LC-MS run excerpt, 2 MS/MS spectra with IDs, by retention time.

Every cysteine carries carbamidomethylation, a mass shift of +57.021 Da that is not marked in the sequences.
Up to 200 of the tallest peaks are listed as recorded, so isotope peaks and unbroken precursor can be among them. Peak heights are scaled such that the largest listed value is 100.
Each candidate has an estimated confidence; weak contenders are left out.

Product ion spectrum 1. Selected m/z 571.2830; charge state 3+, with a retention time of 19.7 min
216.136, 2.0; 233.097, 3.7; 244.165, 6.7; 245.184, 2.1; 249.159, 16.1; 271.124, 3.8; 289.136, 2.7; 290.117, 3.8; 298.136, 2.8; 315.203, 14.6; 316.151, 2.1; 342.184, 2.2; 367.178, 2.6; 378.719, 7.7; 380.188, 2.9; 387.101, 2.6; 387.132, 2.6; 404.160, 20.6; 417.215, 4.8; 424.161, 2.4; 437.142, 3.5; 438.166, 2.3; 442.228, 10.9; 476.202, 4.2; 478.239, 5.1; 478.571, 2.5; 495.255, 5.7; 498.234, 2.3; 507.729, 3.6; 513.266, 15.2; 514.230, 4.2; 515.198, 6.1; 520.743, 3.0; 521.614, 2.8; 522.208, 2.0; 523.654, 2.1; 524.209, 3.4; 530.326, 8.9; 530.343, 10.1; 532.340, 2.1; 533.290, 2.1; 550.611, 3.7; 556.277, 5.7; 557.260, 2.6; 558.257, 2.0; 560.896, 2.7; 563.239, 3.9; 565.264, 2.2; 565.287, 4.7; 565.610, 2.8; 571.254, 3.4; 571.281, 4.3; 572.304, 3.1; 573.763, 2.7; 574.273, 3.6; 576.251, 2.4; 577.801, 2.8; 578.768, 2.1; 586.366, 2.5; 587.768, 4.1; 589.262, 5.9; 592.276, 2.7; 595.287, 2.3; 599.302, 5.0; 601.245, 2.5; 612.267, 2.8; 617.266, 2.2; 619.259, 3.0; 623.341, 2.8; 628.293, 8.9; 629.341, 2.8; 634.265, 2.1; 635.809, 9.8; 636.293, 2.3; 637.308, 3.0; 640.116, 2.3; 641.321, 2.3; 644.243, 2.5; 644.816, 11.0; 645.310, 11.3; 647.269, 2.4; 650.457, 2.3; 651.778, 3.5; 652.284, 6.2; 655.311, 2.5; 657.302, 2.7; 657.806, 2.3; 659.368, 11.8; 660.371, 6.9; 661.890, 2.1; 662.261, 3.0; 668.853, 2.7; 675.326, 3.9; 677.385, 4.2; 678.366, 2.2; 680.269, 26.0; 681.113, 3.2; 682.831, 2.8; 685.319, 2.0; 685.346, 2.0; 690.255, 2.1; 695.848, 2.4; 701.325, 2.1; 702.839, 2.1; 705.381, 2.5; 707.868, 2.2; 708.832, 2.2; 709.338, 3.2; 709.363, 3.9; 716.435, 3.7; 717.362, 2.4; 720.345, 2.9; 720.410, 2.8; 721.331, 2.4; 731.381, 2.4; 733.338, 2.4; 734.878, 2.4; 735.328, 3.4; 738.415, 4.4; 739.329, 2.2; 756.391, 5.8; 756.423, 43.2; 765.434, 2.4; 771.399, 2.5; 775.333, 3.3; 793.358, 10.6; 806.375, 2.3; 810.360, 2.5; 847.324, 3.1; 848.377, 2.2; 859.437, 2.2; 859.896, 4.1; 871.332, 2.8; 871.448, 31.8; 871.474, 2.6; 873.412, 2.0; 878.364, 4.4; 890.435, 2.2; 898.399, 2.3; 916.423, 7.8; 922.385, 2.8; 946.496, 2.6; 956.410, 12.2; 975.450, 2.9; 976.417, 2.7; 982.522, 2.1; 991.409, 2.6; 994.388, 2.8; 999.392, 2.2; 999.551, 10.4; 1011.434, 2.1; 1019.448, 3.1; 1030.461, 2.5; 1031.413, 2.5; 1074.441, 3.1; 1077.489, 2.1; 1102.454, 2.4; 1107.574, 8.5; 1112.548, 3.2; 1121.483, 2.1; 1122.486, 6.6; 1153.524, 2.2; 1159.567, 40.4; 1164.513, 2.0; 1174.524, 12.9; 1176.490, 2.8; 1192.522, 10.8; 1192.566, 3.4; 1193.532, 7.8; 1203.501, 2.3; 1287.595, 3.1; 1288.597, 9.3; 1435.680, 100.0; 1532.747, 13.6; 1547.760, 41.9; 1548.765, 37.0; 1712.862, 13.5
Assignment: YLFECKDPESKAPK (confidence 99%)
Mods: only the fixed ones; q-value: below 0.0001; Order not fixed by the main ion series: Y1-L2, S10-K11, P13-K14
Identified fragments:
y2: 244.17
a2: 249.16
y3: 315.20
y7 2+: 378.72
CKD internal: 404.16
PESK internal: 442.23
PESKA internal: 513.27
y5: 530.33
parent-H2O 3+: 565.29
parent-NH3 3+: 565.61
parent 3+: 571.28
y11-H2O 2+: 635.81
y11-NH3 2+: 636.29
y11 2+: 644.82
y6: 659.37
y6 13C: 660.37
y12-H2O 2+: 709.34
y7-H2O: 738.42
y7: 756.42
y8: 871.45
b7: 956.41
y9-NH3: 982.52
y9: 999.55
y10: 1159.57
b9-H2O: 1164.51
y11: 1288.60
y12: 1435.68

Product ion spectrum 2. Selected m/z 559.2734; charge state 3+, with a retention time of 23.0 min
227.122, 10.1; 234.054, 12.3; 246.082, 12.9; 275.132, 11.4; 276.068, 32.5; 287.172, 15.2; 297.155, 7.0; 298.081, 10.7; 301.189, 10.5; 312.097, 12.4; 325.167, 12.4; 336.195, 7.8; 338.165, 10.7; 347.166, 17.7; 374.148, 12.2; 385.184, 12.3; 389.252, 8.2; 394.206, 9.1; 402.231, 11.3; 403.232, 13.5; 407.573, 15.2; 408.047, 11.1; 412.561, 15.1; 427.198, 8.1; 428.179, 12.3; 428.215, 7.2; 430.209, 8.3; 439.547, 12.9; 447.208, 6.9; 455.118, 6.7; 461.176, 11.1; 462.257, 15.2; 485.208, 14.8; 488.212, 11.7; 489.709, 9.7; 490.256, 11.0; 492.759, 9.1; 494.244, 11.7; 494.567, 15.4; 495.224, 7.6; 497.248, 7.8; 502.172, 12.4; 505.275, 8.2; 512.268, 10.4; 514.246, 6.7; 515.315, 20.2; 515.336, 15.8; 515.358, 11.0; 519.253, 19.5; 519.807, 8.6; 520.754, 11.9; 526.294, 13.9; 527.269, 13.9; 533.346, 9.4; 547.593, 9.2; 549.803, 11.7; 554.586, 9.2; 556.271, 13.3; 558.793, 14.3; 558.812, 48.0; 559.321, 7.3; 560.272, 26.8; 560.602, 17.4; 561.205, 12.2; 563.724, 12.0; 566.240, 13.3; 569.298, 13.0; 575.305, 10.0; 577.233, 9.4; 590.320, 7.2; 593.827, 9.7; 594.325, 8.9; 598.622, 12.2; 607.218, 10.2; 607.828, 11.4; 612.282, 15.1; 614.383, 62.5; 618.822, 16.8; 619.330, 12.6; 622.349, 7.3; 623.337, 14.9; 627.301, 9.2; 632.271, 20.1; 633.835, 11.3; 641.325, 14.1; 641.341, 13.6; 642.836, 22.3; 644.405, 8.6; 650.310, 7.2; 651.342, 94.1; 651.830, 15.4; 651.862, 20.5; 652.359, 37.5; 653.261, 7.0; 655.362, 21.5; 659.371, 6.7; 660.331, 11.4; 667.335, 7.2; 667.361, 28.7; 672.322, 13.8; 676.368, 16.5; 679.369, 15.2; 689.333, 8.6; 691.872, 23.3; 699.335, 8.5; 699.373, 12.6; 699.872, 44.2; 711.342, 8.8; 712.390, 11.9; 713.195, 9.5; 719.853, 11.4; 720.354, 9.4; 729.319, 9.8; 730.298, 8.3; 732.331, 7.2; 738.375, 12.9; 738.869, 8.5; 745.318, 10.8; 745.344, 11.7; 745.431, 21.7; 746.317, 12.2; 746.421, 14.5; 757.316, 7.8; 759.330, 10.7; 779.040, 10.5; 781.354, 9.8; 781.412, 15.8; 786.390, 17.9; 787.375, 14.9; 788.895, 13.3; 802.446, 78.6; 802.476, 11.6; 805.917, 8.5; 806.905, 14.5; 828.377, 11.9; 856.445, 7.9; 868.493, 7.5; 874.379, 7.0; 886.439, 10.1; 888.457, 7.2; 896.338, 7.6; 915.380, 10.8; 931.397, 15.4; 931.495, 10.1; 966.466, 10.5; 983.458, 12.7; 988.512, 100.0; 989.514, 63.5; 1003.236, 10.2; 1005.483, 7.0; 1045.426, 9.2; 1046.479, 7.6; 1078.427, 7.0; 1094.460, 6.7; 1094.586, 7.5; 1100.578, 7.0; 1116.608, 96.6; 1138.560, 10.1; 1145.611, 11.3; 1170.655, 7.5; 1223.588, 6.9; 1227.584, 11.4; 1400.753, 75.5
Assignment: DCVNAKGEGMVLTGPK (confidence 99%)
Mods: only the fixed ones; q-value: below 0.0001; Order not fixed by the main ion series: D1-C2, N4-A5, G14-K16
Identified fragments:
b2: 276.07
y3: 301.19
CVN internal: 374.15
y4: 402.23
y5: 515.32
y11-H2O 2+: 549.80
y6: 614.38
y13-NH3 2+: 642.84
y13 2+: 651.34
y14-H2O 2+: 691.87
b7: 745.32
y7: 745.43
y8: 802.45
b8: 874.38
b9: 931.40
y9: 931.50
y10: 988.51
y10 13C: 989.51
b10-NH3: 1045.43
y11: 1116.61
y14: 1400.75

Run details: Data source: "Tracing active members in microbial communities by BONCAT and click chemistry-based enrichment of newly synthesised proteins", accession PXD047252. The study covers Saccharomyces cerevisiae and Escherichia coli str. K-12 substr. W3110. The study develops a workflow to enrich newly synthesised proteins labelled by BONCAT (azidohomoalanine) using click chemistry and streptavidin affinity capture for metaproteomics. It was tested on a mixture of AHA-labelled E. coli shifted from glucose to lactose and unlabelled yeast. It was then applied to a laboratory biogas reactor community shifted from glucose to ethanol. Protease: trypsin. Spectrometer: Bruker Daltonics timsTOF series.